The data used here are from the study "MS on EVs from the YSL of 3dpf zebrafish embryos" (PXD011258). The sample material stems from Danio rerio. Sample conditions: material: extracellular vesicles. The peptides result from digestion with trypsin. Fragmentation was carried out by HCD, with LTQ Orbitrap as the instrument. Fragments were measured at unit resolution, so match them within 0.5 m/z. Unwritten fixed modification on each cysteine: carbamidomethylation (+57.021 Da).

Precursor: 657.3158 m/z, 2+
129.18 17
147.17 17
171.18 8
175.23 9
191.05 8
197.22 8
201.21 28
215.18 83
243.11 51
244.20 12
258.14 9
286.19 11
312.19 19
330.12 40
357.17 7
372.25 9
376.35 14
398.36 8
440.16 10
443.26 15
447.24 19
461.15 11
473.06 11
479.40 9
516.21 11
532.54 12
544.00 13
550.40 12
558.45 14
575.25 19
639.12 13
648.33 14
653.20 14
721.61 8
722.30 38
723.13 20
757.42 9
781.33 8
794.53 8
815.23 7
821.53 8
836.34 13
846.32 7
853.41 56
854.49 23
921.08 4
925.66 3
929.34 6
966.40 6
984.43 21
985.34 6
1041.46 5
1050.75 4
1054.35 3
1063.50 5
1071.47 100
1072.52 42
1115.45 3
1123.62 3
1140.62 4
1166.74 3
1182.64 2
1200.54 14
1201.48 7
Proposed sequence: LESMMFQATQK
Estimated confidence: 99%
Chemical formula: C56H92N14O18S2; Precursor mass error: +1.1 ppm; Matched intensity: 66%; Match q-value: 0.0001; Protein: Lipase maturation factor (lmf2b, F1Q4Q4); Protein's organism: Danio rerio
Labelled peaks: y1 147.17 | y3 376.35 | y4 447.24 | y5 575.25 | y6 722.30 | y7 853.41 | y8 984.43 | y9 1071.47 | y10 1200.54 | b2 243.11 | b3 330.12 | b4 461.15 | y2-NH3 258.14 | y7-NH3 836.34 | y8-H2O 966.40 | y10-H2O 1182.64 | b3-H2O 312.19 | b4-H2O 443.26 | a2 215.18 | parent-H2O(2+) 648.33 | y6 13C 723.13 | y7 13C 854.49 | y8 13C 985.34 | y9 13C 1072.52 | y10 13C 1201.48